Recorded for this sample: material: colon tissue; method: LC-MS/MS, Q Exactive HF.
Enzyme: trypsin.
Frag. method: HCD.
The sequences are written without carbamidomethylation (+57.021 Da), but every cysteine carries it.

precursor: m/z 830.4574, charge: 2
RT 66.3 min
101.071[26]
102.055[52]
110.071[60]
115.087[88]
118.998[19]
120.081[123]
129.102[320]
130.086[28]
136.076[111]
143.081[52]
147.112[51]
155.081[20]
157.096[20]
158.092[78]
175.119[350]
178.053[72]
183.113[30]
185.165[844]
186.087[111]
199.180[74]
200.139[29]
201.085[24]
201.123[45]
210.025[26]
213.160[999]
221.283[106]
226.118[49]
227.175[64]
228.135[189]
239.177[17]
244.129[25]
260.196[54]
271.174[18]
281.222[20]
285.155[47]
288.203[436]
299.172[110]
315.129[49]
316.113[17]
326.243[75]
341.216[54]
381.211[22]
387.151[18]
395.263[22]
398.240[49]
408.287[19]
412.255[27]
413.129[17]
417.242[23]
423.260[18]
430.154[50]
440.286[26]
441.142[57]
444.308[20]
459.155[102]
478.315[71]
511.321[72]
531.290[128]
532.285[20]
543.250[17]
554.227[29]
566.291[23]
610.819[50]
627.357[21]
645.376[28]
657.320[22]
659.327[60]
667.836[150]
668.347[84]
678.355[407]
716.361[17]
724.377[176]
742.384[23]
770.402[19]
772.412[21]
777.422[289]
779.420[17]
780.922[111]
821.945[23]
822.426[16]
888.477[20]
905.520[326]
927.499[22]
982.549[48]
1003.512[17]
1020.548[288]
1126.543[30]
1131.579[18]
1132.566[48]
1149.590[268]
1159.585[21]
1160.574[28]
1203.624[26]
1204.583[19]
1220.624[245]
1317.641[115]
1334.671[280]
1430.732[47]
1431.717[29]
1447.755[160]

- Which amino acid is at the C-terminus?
  It is arginine (R).

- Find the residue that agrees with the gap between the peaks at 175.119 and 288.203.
  Taking the difference yields 113.084, in agreement with leucine or isoleucine (L/I), residue mass 113.084.

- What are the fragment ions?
  y1+	175.119
y2+	288.203
y3+	417.242
y4+	531.290
y5+	678.355
y6+	777.422
y7+	905.520
y8+	1020.548
y9+	1149.590
y10+	1220.624
y10++	610.819
y11+	1334.671
y11++	667.836
y12+	1447.755
y12++	724.377
y13++	780.922
b2+	213.160
b3+	326.243
b4+	440.286
b5+	511.321
b9+	982.549
y1-NH3+	158.092
y2-NH3+	271.174
y8-NH3+	1003.512
y9-H2O+	1131.579
y9-NH3+	1132.566
y9-H2O++	566.291
y11-NH3+	1317.641
y11-NH3++	659.327
y12-NH3+	1430.732
y13-NH3++	772.412
b4-NH3+	423.260
a2+	185.165
parent-NH3++	821.945
internal NA	186.087
internal LL-CO	199.180
internal LN-CO	200.139
internal AE	201.085
internal LL	227.175
internal LN	228.135
internal DK	244.129
internal LNA	299.172
internal NAE	315.129
internal AED	316.113
internal LLN	341.216
internal LLNA	412.255
internal NAED	430.154
Imm-E	102.055
Imm-F	120.081

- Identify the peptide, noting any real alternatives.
  VLLNAEDKVFNEIR [99%]

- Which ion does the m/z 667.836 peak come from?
  The ion observed at m/z 667.836 is y11++. It represents the last 11 residues (NAEDKVFNEIR), charge 2+.